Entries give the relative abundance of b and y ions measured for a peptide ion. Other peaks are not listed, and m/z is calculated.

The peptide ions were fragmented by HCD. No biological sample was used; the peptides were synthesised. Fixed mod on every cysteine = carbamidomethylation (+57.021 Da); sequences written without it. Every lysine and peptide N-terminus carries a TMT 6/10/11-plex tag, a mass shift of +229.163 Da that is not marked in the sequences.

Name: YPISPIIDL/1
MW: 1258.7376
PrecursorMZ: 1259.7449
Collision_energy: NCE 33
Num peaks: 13
247.129 2 y(2)+
360.213 5 y(3)+
393.234 100 b(1)+
490.286 17 b(2)+
570.350 19 y(5)+
603.370 40 b(3)+
657.382 5 y(6)+
690.402 53 b(4)+
787.455 2 b(5)+
867.519 9 y(8)+
900.539 16 b(6)+
1013.623 8 b(7)+
1128.650 12 b(8)+

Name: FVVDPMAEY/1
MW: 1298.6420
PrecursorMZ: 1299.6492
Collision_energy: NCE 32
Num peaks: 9
377.239 21 b(1)+
476.307 30 b(2)+
575.375 19 b(3)+
610.254 3 y(5)+
690.402 100 b(4)+
787.455 4 b(5)+
918.496 7 b(6)+
989.533 6 b(7)+
1118.575 5 b(8)+

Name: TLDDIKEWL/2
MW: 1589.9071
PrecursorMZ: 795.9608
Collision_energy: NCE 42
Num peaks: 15
318.181 1 y(2)+
331.218 37 b(1)+
444.302 14 b(2)+
559.329 47 b(3)+
572.853 14 b(6)++
637.374 19 b(7)++
674.356 100 b(4)+
730.414 4 b(8)++
787.440 19 b(5)+
804.482 30 y(4)+
917.566 14 y(5)+
1032.593 7 y(6)+
1147.620 4 y(7)+
1260.704 3 y(8)+
1273.740 1 b(7)+

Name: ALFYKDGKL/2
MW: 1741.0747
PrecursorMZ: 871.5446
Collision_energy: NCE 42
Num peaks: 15
301.207 100 b(1)+
414.291 74 b(2)+
489.360 6 y(2)+
546.381 90 y(3)+
561.360 44 b(3)+
598.858 15 b(6)++
661.408 23 y(4)+
664.903 5 y(7)++
724.423 20 b(4)+
1018.666 9 y(5)+
1081.681 9 b(5)+
1181.729 13 y(6)+
1196.708 33 b(6)+
1328.798 7 y(7)+
1441.882 7 y(8)+

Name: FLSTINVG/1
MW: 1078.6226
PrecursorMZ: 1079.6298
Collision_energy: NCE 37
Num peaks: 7
377.239 100 b(1)+
490.323 69 b(2)+
577.355 83 b(3)+
678.402 83 b(4)+
791.486 25 b(5)+
905.529 47 b(6)+
1004.598 5 b(7)+

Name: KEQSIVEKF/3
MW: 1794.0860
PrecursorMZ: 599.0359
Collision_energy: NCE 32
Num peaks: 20
166.086 9 y(1)+
294.218 13 b(1)++
358.739 42 b(2)++
422.768 52 b(3)++
466.284 72 b(4)++
522.826 100 b(5)++
523.344 56 y(2)+
572.361 65 b(6)++
587.428 8 b(1)+
636.882 66 b(7)++
652.387 58 y(3)+
751.455 84 y(4)+
864.539 26 y(5)+
931.561 12 b(4)+
951.571 29 y(6)+
1044.645 14 b(5)+
1079.630 13 y(7)+
1143.714 11 b(6)+
1208.672 7 y(8)+
1272.756 11 b(7)+

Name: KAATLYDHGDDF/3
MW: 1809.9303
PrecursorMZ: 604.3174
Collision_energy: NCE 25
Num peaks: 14
166.086 3 y(1)+
281.113 10 y(2)+
294.218 5 b(1)++
329.736 3 b(2)++
365.255 8 b(3)++
415.779 10 b(4)++
453.162 5 y(4)+
472.321 8 b(5)++
553.852 8 b(6)++
590.221 12 y(5)+
611.366 100 b(7)++
679.895 24 b(8)++
705.247 5 y(6)+
765.919 3 b(10)++

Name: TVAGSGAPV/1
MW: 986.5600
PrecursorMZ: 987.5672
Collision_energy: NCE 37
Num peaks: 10
215.139 38 y(2)+
286.176 1 y(3)+
331.218 100 b(1)+
430.286 81 b(2)+
501.323 56 b(3)+
558.345 39 b(4)+
645.377 39 b(5)+
702.398 88 b(6)+
773.435 41 b(7)+
870.488 1 b(8)+

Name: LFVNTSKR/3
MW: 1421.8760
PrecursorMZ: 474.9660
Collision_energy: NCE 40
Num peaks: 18
175.119 65 y(1)+
266.692 4 y(2)++
310.208 5 y(3)++
343.254 66 b(1)+
360.732 6 y(4)++
417.753 7 y(5)++
467.288 10 y(6)++
490.323 100 b(2)+
540.822 36 y(7)++
589.391 44 b(3)+
624.889 25 b(7)++
703.434 36 b(4)+
720.457 5 y(4)+
804.482 5 b(5)+
834.500 18 y(5)+
891.514 7 b(6)+
933.568 11 y(6)+
1080.636 11 y(7)+

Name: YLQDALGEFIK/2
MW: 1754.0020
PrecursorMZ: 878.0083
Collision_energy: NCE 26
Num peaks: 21
376.276 60 y(1)+
393.234 38 b(1)+
489.360 17 y(2)+
506.318 30 b(2)+
634.376 23 b(3)+
636.428 32 y(3)+
681.895 1 y(10)++
749.403 100 b(4)+
765.471 9 y(4)+
820.440 27 b(5)+
822.492 52 y(5)+
933.524 41 b(6)+
935.576 20 y(6)+
990.546 9 b(7)+
1006.613 80 y(7)+
1119.588 26 b(8)+
1121.640 21 y(8)+
1249.699 21 y(9)+
1266.657 15 b(9)+
1362.783 22 y(10)+
1379.741 26 b(10)+